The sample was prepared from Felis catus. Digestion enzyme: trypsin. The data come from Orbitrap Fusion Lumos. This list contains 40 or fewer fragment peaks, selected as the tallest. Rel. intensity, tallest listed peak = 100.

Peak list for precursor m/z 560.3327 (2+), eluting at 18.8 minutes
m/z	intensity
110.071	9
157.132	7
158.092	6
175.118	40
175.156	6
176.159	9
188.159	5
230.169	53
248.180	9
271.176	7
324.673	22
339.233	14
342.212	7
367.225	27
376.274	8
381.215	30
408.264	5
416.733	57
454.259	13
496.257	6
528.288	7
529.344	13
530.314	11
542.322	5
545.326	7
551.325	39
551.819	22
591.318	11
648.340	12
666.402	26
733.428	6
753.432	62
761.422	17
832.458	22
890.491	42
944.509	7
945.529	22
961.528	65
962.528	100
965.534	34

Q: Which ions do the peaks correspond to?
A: {"y1 +R": 175.118, "y5": 529.344, "y6 +H": 666.402, "y7 +S": 753.432, "b1 +[TMT6plex]-H": 367.225, "b2 +S": 454.259, "b3 +H": 591.318, "b4 +G": 648.340, "b4++": 324.673, "b5 +L": 761.422, "b5++": 381.215, "b6 +A": 832.458, "b6++": 416.733, "y1-NH3": 158.092, "y2-NH3": 271.176, "y3-NH3": 342.212, "a1": 339.233, "a5": 733.428, "precursor-H2O++": 551.325, "precursor-NH3++": 551.819, "imm. H": 110.071, "whole tag": 230.169}

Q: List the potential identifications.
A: [TMT6plex]-HSHGLALR
How sure: confident, 99%
Alternative assignments: none close

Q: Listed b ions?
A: b1, b2, b3, b4, b5 and b6.

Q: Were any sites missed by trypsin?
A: None.